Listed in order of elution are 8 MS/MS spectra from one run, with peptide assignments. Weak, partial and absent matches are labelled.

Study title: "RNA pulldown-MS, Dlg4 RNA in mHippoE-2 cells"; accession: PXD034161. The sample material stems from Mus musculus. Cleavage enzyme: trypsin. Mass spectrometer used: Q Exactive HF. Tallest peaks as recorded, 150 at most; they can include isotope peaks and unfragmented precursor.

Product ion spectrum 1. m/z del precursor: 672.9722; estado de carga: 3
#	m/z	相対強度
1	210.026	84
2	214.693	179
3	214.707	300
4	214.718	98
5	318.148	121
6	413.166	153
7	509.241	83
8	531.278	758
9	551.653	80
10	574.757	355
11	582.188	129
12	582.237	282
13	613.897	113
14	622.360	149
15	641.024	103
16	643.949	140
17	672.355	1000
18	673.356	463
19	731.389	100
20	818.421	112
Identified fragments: 318.15 is b3, 531.28 is y5, 731.39 is y7, 818.42 is y8
Best candidate: M[+15.9949]AVTSSSGGSSGSSSSIPSAEK (prob. 60%)

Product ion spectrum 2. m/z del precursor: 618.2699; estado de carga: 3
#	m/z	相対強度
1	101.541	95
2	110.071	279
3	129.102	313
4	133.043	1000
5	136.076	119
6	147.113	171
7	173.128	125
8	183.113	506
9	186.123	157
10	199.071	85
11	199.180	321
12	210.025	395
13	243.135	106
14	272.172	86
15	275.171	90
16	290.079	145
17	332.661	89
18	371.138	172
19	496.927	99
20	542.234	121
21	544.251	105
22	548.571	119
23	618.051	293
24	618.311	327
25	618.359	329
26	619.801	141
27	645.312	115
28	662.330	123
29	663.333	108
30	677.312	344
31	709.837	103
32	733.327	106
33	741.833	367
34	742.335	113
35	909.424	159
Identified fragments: 129.10 is y1-H2O, 133.04 is immonium C(cam), 147.11 is y1, 183.11 is a2, 275.17 is y2, 371.14 is b3, 645.31 is y11-CH4SO++, 677.31 is y11++, 709.84 is y12-CH4SO++, 733.33 is y12-NH3++, 741.83 is y12++, 742.34 is y12++ isotope, 909.42 is y7
Best candidate: [-17.0265]-QVC[+57.0215]EDSLETEKM[+15.9949]EQK (prob. 90%)
Modifications: cyclisation to pyroglutamate on the N-terminus, carbamidomethylation on C3 and oxidation on M12
Molecular formula: C74H121N19O32S2

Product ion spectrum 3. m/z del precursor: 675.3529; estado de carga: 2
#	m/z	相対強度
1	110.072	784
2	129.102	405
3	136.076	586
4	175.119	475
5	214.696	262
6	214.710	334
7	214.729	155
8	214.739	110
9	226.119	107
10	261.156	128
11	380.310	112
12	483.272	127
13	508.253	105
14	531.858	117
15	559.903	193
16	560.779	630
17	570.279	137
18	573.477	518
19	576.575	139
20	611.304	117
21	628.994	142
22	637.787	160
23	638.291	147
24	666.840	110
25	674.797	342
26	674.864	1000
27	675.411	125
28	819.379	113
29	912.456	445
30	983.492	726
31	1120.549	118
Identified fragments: 110.07 is immonium H, 136.08 is immonium Y, 175.12 is y1, 508.25 is y4, 560.78 is y9++, 611.30 is y10++, 666.84 is prec-NH3++, 912.46 is y7, 983.49 is y8, 1120.55 is y9
Best candidate: KTHAQYLFADR (prob. 99%)
Modifications: none
Molecular formula: C61H92N18O17

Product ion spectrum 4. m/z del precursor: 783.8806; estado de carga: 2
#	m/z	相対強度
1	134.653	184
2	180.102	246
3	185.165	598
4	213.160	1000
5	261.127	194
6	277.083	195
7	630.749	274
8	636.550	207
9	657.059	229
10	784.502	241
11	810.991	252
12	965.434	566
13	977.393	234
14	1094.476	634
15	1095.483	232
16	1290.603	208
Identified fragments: 185.17 is a2, 213.16 is b2, 261.13 is LM[+15.9949] internal, 277.08 is M[+15.9949]E internal, 965.43 is y8, 1094.48 is y9, 1095.48 is y9 isotope, 1290.60 is y11-CH4SO
Best candidate: VILM[+15.9949]ESLC[+57.0215]QQSDK (prob. 90%)
Modifications: oxidation on M4 and carbamidomethylation on C8
Molecular formula: C64H111N17O24S2

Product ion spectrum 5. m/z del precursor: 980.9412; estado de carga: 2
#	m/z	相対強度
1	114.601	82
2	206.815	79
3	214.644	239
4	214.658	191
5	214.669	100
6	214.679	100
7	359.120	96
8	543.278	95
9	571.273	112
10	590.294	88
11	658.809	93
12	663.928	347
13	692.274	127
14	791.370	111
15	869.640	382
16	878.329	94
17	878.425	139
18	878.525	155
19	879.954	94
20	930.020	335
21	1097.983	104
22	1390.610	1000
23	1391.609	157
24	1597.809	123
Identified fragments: 359.12 is b3, 543.28 is a5, 571.27 is b5, 1390.61 is y12, 1391.61 is y12 isotope
Best candidate: DNEVLANADM[+15.9949]ENFAHVR (prob. 60%)

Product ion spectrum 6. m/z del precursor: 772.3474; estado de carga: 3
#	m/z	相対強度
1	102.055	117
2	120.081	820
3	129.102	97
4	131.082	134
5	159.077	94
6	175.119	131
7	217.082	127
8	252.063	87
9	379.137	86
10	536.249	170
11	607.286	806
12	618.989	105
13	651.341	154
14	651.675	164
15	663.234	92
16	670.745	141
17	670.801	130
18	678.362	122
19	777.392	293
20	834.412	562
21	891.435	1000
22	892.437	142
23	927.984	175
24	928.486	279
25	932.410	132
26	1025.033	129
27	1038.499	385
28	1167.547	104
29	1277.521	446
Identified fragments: 102.06 is immonium E, 120.08 is immonium F, 175.12 is y1, 217.08 is SE internal, 536.25 is y4, 607.29 is y5, 777.39 is y7, 834.41 is y8, 891.44 is y9, 892.44 is y9 isotope, 932.41 is b8, 1038.50 is y10, 1167.55 is y11, 1277.52 is b11
Best candidate: KGWSESEQSEEFGGGIATMER (prob. 90%)
Modifications: none
Molecular formula: C97H147N27O37S

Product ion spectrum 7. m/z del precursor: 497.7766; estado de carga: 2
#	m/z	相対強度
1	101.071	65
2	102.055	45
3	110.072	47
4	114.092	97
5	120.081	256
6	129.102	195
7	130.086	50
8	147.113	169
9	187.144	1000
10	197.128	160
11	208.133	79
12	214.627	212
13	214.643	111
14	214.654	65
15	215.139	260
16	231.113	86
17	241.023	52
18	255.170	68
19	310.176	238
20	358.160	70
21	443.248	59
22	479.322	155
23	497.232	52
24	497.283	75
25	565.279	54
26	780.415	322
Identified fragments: 102.06 is immonium E, 129.10 is y1-H2O, 130.09 is y1-NH3, 147.11 is y1, 187.14 is a2, 197.13 is b2-H2O, 215.14 is b2, 310.18 is y2, 358.16 is LED internal, 780.42 is y6
Best candidate: TLEDLIYK (prob. 90%)
Modifications: none
Molecular formula: C46H75N9O15

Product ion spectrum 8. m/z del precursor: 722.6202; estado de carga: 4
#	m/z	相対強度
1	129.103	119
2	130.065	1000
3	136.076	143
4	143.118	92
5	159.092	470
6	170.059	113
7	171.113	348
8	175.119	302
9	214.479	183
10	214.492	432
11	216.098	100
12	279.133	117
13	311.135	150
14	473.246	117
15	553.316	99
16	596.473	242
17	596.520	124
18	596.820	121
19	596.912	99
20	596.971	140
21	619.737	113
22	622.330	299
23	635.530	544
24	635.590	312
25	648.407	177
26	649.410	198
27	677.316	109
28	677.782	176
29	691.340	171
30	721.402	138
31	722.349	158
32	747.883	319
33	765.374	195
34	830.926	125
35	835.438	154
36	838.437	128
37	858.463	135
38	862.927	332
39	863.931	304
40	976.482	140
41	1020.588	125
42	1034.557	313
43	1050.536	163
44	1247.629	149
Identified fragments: 175.12 is y1, 216.10 is TGG internal, 622.33 is b6, 691.34 is y12++, 747.88 is y13++, 835.44 is b8, 862.93 is b17++, 976.48 is y18++, 1034.56 is y9, 1050.54 is b11, 1247.63 is b13-NH3
Best candidate: RPPPSSVNTGGITEIM[+15.9949]AEGGELEFVKR (prob. 90%)
Modifications: oxidation on M16
Molecular formula: C124H203N35O42S